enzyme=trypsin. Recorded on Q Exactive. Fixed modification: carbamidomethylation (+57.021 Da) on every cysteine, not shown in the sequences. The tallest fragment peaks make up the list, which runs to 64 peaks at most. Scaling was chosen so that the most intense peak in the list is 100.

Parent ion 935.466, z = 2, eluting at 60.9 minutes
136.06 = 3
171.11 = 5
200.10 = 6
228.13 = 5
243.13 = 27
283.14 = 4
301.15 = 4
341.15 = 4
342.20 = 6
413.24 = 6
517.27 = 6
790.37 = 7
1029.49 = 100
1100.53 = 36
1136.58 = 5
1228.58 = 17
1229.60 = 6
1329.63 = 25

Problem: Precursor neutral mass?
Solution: Taking the proton mass 1.00728 off the m/z and then multiplying by 2 gives 1868.917 Da.

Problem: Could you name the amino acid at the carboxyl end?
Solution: Arginine, i.e. R.

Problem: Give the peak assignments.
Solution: 517.27 (y5), 790.37 (y8 +TGD), 1029.49 (y11 +PAA), 1100.53 (y12 +A), 1228.58 (y13 +Q), 1329.63 (y14 +T), 243.13 (b2 +LE), 342.20 (b3 +V), 413.24 (b4 +A), 171.11 (int. VA), 200.10 (int. AQ), 283.14 (int. AQT-H2O), 301.15 (int. AQT)

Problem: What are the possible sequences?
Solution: LEVAQTQAPAATGDEAAAR
How sure: almost certain, 99%

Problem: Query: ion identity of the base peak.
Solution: m/z 1029.49 represents y11, namely the last 11 residues (PAATGDEAAAR), charge 1+.

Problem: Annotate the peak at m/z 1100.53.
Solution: For m/z 1100.53, the assignment is y12: the last 12 residues (APAATGDEAAAR), charge 1+.

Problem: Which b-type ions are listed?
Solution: b2, b3 and b4.